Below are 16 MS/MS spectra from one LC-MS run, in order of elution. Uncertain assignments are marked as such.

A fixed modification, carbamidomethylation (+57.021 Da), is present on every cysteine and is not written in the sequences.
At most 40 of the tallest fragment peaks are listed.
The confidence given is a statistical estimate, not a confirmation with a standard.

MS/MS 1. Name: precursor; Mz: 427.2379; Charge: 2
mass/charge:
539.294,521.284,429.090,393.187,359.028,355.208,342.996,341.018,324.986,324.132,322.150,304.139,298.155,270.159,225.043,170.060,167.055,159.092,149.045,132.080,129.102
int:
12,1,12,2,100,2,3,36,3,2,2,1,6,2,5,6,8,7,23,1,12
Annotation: y(1)-H2O 129.102, imm(W) 159.092, b(2)-NH3 298.155, y(3) 355.208, y(5)-H2O 521.284, y(5) 539.294
First choice: WKPSHAK, 0.90
Neutral mass: 852.461 Da

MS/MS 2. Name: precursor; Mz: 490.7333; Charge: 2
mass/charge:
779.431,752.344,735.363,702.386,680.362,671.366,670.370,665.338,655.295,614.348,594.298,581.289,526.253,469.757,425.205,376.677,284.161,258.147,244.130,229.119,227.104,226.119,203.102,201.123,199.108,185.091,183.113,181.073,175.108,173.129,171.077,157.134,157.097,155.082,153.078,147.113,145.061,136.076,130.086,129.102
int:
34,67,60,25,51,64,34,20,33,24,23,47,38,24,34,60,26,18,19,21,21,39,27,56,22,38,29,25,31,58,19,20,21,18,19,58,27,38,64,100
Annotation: y(1)-H2O 129.102, y(1)-NH3 130.086, imm(Y) 136.076, y(1) 147.113, a(2) 201.123, b(2) 229.119, y(2)-H2O 258.147, y(6)++ 376.677, y(4) 526.253, y(5) 655.295, y(6) 752.344
First choice: LDPESYEK, 0.98
Neutral mass: 979.452 Da

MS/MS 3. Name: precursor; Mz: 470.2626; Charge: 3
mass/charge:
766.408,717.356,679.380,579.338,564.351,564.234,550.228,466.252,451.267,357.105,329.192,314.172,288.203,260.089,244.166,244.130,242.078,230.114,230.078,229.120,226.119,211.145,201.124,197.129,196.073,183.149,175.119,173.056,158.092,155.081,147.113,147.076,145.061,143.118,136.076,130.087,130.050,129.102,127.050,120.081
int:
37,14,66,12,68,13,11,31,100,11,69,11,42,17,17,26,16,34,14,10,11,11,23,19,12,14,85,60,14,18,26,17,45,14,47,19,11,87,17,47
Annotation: b(2)-H2O++ 120.081, y(1)-NH3 158.092, y(1) 175.119, internal VVD 314.172, y(3) 329.192, y(4) 466.252, y(5) 579.338, b(6) 717.356
First choice: KQM[Oxidation]VVDILHPGR, 0.90
Neutral mass: 1407.766 Da

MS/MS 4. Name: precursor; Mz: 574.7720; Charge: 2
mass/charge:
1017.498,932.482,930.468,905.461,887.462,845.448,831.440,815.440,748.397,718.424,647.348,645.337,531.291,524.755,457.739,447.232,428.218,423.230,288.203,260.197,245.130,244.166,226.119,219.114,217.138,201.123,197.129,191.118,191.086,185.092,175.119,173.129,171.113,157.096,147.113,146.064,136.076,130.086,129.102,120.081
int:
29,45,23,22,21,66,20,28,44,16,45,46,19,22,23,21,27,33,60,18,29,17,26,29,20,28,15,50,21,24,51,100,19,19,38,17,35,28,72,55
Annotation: y(1) 175.119, a(2) 191.086, y(2) 288.203, y(5) 531.291, y(6) 645.337, y(8) 815.440, y(9) 930.468, y(10) 1017.498
First choice: MSDGLNGADLR, 0.99
Neutral mass: 1147.529 Da

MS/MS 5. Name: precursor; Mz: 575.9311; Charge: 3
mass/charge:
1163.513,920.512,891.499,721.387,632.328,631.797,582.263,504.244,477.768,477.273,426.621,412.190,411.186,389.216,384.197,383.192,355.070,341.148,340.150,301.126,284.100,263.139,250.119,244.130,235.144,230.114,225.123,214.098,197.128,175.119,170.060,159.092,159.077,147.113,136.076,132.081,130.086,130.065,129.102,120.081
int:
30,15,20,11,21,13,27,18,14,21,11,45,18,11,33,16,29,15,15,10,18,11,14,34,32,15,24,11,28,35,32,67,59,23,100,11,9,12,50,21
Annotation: imm(Y) 136.076, imm(W) 159.092, y(1) 175.119, b(2)-NH3 284.100, b(2) 301.126, y(3) 389.216, y(4) 504.244, y(10)++ 582.263, y(11)++ 631.797, y(5) 632.328, y(10) 1163.513
First choice: WNYVSDDDVKDVDR, 0.99
Neutral mass: 1724.771 Da

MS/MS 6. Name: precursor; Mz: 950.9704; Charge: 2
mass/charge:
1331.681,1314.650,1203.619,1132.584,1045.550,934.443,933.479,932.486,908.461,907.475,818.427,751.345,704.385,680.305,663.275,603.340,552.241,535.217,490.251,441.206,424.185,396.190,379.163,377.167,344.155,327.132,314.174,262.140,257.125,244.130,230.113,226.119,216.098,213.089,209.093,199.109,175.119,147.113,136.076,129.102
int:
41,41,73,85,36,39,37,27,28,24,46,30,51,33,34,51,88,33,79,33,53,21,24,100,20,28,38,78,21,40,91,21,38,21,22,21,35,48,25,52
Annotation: y(1)-H2O 129.102, y(1) 147.113, a(2) 199.109, b(2)-H2O 209.093, internal TN 216.098, y(2)-H2O 244.130, internal QQ 257.125, y(2) 262.140, internal TNQ 344.155, y(3) 377.167, b(4)-H2O 424.185, internal PTNQ 441.206, y(4) 490.251, b(5)-H2O 552.241, y(5) 603.340, b(6)-H2O 680.305, y(6) 704.385, b(7)-H2O 751.345, y(7) 818.427, y(9) 1045.550, y(10) 1132.584, y(11) 1203.619, y(12)-NH3 1314.650, y(12) 1331.681
First choice: EPTNQQASNLNTLIDDK, 0.99
Neutral mass: 1899.926 Da

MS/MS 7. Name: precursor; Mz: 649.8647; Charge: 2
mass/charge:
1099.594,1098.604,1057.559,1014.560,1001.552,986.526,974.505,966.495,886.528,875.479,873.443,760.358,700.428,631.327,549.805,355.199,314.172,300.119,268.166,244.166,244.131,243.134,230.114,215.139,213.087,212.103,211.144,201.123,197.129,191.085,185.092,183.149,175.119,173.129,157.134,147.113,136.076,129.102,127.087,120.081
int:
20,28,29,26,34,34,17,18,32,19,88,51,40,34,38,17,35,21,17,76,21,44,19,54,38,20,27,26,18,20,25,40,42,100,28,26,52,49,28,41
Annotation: y(1)-H2O 129.102, y(1) 147.113, a(2) 173.129, b(2) 201.123, y(2) 244.166, internal PDS 300.119, y(3)-H2O 355.199, y(10)++ 549.805, y(6) 700.428, y(8) 886.528, y(9) 1001.552, y(10) 1098.604
First choice: SLPDSVTIIEPK, 0.99
Neutral mass: 1297.715 Da
Further peaks fit a co-eluting peptide: ELALLEAEQQR (2+, m/z 650.35): y(1) 175.119, b(2) 243.134, b(3) 314.172, y(6) 760.358, y(7) 873.443, y(8) 986.526, y(9) 1057.559

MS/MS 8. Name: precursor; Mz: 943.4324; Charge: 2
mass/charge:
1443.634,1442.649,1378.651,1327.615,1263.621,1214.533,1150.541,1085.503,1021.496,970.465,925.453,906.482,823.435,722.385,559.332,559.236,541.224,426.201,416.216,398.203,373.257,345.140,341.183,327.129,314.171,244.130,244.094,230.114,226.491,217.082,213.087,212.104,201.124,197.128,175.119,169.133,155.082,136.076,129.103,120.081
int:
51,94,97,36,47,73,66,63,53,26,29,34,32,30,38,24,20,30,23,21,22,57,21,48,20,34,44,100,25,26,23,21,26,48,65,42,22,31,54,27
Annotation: imm(Y) 136.076, y(1) 175.119, internal TV 201.124, internal DT 217.082, b(3) 244.094, b(4)-H2O 327.129, b(4) 345.140, y(3) 373.257, b(5)-H2O 426.201, b(6)-H2O 541.224, b(6) 559.236, y(6) 722.385, y(7) 823.435, y(8) 970.465, y(9)-CH4SO 1021.496, y(9) 1085.503, y(10)-CH4SO 1150.541, y(10) 1214.533, y(11)-CH4SO 1263.621, y(11) 1327.615, y(12)-CH4SO 1378.651, y(12) 1442.649
First choice: AGDTVDLEDM[Oxidation]TYGEVVR, 0.99
Neutral mass: 1884.850 Da

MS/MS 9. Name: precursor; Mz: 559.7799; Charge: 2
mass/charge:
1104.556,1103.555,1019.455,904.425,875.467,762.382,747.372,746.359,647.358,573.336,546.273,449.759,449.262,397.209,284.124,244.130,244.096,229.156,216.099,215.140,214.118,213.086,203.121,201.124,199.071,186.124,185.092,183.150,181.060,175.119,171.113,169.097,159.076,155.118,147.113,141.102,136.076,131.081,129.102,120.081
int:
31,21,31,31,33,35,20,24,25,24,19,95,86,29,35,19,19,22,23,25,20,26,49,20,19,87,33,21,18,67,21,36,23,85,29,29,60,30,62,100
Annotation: y(1) 175.119, a(2) 216.099, b(2) 244.096, y(5) 647.358, y(6) 762.382, y(7) 875.467
First choice: NELDMLVER, 0.90
Neutral mass: 1117.545 Da

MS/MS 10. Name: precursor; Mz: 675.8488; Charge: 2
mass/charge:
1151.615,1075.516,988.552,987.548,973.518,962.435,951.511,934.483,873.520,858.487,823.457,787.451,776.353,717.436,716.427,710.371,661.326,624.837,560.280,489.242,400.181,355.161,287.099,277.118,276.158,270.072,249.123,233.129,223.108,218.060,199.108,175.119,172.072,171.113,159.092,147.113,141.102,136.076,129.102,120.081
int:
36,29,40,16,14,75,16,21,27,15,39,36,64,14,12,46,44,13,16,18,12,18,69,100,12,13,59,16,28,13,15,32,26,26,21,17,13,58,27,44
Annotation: y(1)-H2O 129.102, imm(Y) 136.076, y(1) 147.113, b(2) 172.072, b(3)-NH3 270.072, y(2) 276.158, b(3) 287.099, b(4) 400.181, y(6) 710.371, y(7) 823.457, y(8)-NH3 934.483, y(8) 951.511
First choice: GNDLQIGTYLEK, 0.99
Neutral mass: 1349.683 Da
Further peaks fit a co-eluting peptide: FEIWDTAGQER (2+, m/z 676.32): y(1) 175.119, b(2) 277.118, y(4) 489.242, y(5) 560.280, y(6) 661.326, y(7) 776.353, y(8) 962.435, y(9) 1075.516

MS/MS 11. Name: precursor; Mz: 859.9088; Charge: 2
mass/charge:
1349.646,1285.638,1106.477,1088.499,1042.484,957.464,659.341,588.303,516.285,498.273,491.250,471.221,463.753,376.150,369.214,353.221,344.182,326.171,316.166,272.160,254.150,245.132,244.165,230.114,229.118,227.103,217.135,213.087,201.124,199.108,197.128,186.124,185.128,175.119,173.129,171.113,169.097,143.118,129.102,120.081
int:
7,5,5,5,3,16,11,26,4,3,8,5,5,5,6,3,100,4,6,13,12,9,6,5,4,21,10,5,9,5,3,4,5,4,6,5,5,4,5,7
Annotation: y(1) 175.119, b(2) 185.128, b(4) 353.221, y(8) 957.464, y(9) 1088.499
First choice: IAAPDYMPDDQDVLR, 0.90
Neutral mass: 1717.803 Da

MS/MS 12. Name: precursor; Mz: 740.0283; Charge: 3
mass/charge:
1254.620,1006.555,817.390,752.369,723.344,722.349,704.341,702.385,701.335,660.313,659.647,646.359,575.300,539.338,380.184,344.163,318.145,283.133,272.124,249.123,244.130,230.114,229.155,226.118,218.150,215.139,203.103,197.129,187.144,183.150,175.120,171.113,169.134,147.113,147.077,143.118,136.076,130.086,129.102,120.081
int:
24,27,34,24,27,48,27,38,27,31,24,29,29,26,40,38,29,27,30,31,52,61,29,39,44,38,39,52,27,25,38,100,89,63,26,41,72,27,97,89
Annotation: imm(F) 120.081, y(1)-H2O 129.102, y(1)-NH3 130.086, a(2) 143.118, y(1) 147.113, b(2) 171.113, y(2) 218.150, internal PVM[Oxidation] 344.163, y(6) 646.359, y(18)+++ 659.647, y(13)++ 701.335, b(8) 817.390, y(12) 1254.620
First choice: VAAPVM[Oxidation]MTFAADVDHATQQAK, 0.45; alternatively VAAPVMM[Oxidation]TFAADVDHATQQAK, 0.40
Neutral mass: 2217.063 Da

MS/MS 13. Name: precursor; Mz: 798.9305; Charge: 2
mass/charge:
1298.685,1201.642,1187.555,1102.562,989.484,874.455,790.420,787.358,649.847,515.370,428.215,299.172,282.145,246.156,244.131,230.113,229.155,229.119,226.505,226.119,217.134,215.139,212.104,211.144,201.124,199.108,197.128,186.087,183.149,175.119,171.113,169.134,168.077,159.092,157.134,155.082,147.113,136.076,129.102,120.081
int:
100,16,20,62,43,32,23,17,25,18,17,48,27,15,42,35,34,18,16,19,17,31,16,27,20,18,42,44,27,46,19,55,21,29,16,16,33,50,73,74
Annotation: imm(W) 159.092, b(2)-H2O 168.077, internal PV-CO 169.134, internal GL 171.113, y(1) 175.119, internal LP-CO 183.149, b(2) 186.087, internal PV 197.128, internal ID-CO 201.124, internal LP 211.144, internal ID 229.119, y(2) 246.156, b(3)-NH3 282.145, b(3) 299.172, y(11)++ 649.847, parent-NH3++ 790.420, y(7) 874.455, y(8) 989.484, y(9) 1102.562, y(10) 1201.642, y(11) 1298.685
First choice: QGLPVIDQSNLWAR, 0.99
Neutral mass: 1595.846 Da

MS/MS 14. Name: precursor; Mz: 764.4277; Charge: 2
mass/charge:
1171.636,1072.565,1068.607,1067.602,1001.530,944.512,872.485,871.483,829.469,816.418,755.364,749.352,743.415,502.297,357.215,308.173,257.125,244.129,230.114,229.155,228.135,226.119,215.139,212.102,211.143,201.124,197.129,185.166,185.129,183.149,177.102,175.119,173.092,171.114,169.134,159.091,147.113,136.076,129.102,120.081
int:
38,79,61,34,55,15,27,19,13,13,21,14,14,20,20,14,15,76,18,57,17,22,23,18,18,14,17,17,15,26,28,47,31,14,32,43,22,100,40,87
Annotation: b(2) 173.092, y(1) 175.119, b(3)-H2O 226.119, internal VAG 228.135, b(3) 244.129, b(4) 357.215, y(4) 502.297, y(7) 829.469, y(8) 944.512, y(9) 1001.530, y(10) 1072.565, y(11) 1171.636
First choice: TAALVAGDLVDVVER, 0.99
Neutral mass: 1526.841 Da

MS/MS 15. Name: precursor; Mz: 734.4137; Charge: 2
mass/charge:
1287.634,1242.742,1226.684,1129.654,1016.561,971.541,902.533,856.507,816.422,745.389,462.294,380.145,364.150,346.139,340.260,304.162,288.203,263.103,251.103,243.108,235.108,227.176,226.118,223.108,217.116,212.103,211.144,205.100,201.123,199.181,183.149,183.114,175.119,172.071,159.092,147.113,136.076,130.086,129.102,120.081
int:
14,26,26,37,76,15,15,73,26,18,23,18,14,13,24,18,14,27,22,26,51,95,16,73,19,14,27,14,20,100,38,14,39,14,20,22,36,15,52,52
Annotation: y(1) 175.119, y(2) 304.162, y(7) 745.389, y(8) 816.422, y(12) 1226.684
First choice: GAIPLSLAAIAADER, 0.90
Neutral mass: 1466.813 Da

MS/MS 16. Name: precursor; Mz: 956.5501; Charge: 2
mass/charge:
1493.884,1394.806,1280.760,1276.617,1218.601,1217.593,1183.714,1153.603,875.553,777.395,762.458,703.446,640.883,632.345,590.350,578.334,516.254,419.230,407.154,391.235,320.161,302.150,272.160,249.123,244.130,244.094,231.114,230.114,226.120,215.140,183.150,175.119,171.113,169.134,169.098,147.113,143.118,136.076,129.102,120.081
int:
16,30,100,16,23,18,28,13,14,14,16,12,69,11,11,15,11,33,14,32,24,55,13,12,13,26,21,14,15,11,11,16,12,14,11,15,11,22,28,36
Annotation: imm(F) 120.081, y(1)-H2O 129.102, internal AV-CO 143.118, y(1) 147.113, internal AV 171.113, internal PQ 226.120, b(2)-H2O 231.114, b(2) 249.123, internal TAV 272.160, b(3)-H2O 302.150, b(3) 320.161, a(4) 391.235, b(4) 419.230, internal PPQAAI 578.334, y(6) 590.350, b(6) 632.345, y(13)++ 640.883, y(7) 703.446, y(12) 1183.714, y(13) 1280.760, y(14) 1394.806, y(15) 1493.884
First choice: FTAVVNPPQAAILAIGTTK, 0.99
Neutral mass: 1911.086 Da

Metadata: Sample origin: Sporothrix sp. The peptides come from proteins digested with trypsin. Fragmentation was carried out by HCD, with Orbitrap Exploris 480 as the instrument.